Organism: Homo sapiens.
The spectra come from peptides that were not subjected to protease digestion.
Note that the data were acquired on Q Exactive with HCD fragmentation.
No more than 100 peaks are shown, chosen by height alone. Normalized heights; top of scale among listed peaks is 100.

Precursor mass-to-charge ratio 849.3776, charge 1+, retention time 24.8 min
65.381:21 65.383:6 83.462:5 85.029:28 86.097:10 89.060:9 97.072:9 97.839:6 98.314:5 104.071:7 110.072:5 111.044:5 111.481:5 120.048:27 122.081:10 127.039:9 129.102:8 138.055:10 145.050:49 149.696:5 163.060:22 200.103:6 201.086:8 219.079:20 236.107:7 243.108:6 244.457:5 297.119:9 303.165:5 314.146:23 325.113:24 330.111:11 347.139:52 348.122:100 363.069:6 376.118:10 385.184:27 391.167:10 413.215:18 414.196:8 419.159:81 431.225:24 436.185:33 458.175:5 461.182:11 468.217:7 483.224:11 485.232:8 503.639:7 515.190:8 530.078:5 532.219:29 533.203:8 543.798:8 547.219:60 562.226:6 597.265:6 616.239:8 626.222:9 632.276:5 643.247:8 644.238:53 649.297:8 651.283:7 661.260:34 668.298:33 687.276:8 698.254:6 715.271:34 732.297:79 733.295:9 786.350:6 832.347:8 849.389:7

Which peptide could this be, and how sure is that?
AEM[Oxidation]AQNAV [99%]

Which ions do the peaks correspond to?
| m/z | ion |
|---|---|
| 303.165 | y3 |
| 431.225 | y4 |
| 649.297 | y6 |
| 201.086 | b2 |
| 348.122 | b3 |
| 419.159 | b4 |
| 547.219 | b5 |
| 661.260 | b6 |
| 732.297 | b7 |
| 413.215 | y4-18 |
| 414.196 | y4-17 |
| 485.232 | y5-17 |
| 632.276 | y6-17 |
| 597.265 | b6-64 |
| 643.247 | b6-18 |
| 644.238 | b6-17 |
| 668.298 | b7-64 |
| 715.271 | b7-17 |
| 391.167 | a4 |
| 832.347 | p-17 |
| 200.103 | internal-AQ |
| 219.079 | internal-M[Oxidation]A |
| 243.108 | internal-QN |
| 314.146 | internal-AQN |
| 347.139 | internal-M[Oxidation]AQ |
| 385.184 | internal-AQNA |
| 461.182 | internal-M[Oxidation]AQN |
| 733.295 | b7+i |

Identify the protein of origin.
Catenin beta-1 (CTNNB1, P35222), residues 478 to 485.

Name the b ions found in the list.
b2, b3, b4, b5, b6 and b7.